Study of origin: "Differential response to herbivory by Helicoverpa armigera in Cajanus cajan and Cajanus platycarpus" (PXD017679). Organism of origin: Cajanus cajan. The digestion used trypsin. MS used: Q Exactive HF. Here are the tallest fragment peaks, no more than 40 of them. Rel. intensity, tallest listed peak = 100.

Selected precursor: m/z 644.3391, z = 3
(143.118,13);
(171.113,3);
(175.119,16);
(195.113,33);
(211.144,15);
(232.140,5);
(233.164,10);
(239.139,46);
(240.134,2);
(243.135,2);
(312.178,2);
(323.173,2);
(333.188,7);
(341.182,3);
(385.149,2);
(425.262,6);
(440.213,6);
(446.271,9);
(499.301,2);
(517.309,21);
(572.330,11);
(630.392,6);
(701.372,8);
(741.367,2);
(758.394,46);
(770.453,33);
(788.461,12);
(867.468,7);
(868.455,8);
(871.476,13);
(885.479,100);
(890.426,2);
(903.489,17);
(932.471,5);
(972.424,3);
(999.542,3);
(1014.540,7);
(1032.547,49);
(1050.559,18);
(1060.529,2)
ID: GLLEKDFEQIGEFLHR
Conf.: 0.99
Also possible: none
Modified residues: none
Formula: C88H135N23O26
Calculated monoisotopic mass: 1929.9949 Da
Precursor mass error: +0.3 ppm
Intensity explained: 23%
Bonds covered: 9 of 15
Source protein: Serine hydroxymethyltransferase (KK1_003263, A0A151SQI9)
Species: Cajanus cajan
Interpreted peaks:
143.118 → a2
171.113 → b2
175.119 → y1
312.178 → y2
425.262 → y3
572.330 → y4
701.372 → y5
741.367 → y6-NH3
758.394 → y6
871.476 → y7
932.471 → b8
999.542 → y8
1060.529 → b9